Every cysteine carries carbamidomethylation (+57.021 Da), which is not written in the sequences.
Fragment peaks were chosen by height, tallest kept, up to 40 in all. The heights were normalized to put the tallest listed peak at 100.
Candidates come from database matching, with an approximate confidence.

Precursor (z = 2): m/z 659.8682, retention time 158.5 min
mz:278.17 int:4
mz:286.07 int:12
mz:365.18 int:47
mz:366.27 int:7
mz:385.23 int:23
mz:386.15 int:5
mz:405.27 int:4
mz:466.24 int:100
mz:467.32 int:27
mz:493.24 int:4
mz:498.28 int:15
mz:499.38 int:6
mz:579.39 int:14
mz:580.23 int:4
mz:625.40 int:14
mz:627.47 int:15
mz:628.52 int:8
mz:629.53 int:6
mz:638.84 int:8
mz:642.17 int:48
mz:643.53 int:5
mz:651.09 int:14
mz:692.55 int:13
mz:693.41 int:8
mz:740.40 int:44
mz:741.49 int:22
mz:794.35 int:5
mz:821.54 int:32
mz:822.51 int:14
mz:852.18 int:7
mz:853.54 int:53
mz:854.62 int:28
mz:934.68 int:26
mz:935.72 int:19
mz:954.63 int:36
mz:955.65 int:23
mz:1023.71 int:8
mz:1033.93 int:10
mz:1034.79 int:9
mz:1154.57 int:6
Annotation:
m/z 278.17: y2 +MK
m/z 365.18: y3 +S
m/z 466.24: y4 +T
m/z 579.39: y5 +L
m/z 692.55: y6 +I
m/z 821.54: y7 +E
m/z 934.68: y8 +L
m/z 1033.93: y9 +V
m/z 286.07: b2 +(carb)-EI
m/z 385.23: b3 +V
m/z 498.28: b4 +L
m/z 627.47: b5 +E
m/z 740.40: b6 +I
m/z 853.54: b7 +L
m/z 954.63: b8 +T
m/z 1023.71: b9-H2O
m/z 1154.57: b10-H2O
m/z 651.09: p-H2O²⁺
m/z 366.27: y3 M+1
m/z 386.15: b3 M+1
m/z 467.32: y4 M+1
m/z 499.38: b4 M+1
m/z 580.23: y5 M+1
m/z 628.52: b5 M+1
m/z 741.49: b6 M+1
m/z 822.51: y7 M+1
m/z 854.62: b7 M+1
m/z 935.72: y8 M+1
m/z 955.65: b8 M+1
First choice: (carb)-EIVLEILTSMK
Posterior probability: 90%
Lower-ranked matches: none
Elemental formula: C58H103N13O19S
Mass error: +0.3 ppm
Cleavages seen: 8 of 10
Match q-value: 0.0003
Measured neutral mass: 1317.722 Da
Residues whose order the peaks leave open: E1-I2, M10-K11

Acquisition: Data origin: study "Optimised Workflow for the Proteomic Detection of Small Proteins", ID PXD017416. Source species: Bacillus subtilis subsp. subtilis str. 168. The sample: strain: 168 trp+; material: cells; extract: Lys-C digest; method: LTQ Orbitrap Elite, CID. The fragmentation method was CID. Low-resolution MS/MS; allow 0.5 m/z on fragment masses.